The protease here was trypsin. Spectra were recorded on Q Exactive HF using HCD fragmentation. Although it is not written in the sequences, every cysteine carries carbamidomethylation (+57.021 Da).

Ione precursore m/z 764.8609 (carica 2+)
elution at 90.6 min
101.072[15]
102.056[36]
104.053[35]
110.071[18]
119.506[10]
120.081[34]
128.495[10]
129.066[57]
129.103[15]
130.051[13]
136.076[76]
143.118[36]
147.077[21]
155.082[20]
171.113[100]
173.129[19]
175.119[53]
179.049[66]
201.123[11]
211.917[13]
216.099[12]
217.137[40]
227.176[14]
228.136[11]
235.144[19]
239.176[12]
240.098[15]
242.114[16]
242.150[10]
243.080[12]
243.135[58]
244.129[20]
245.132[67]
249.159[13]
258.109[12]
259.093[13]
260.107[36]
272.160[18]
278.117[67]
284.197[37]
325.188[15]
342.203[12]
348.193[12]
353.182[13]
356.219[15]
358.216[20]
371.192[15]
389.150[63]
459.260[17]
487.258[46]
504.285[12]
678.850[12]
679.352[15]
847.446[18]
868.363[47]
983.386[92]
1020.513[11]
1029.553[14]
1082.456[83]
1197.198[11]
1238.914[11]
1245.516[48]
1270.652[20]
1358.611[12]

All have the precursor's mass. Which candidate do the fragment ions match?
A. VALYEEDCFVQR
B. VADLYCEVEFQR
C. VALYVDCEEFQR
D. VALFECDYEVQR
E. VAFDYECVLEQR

(C)
Matches among the b and y ions: 6 for A, 3 for B, 8 for C, 5 for D and 3 for E.

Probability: 99%
Ion assignments:
101.072,Q immonium
102.056,E immonium
120.081,F immonium
136.076,Y immonium
143.118,a2+
171.113,b2+
175.119,y1+
284.197,b3+
348.193,internal ALY
868.363,y6+
983.386,y7+
1082.456,y8+
1245.516,y9+
1358.611,y10+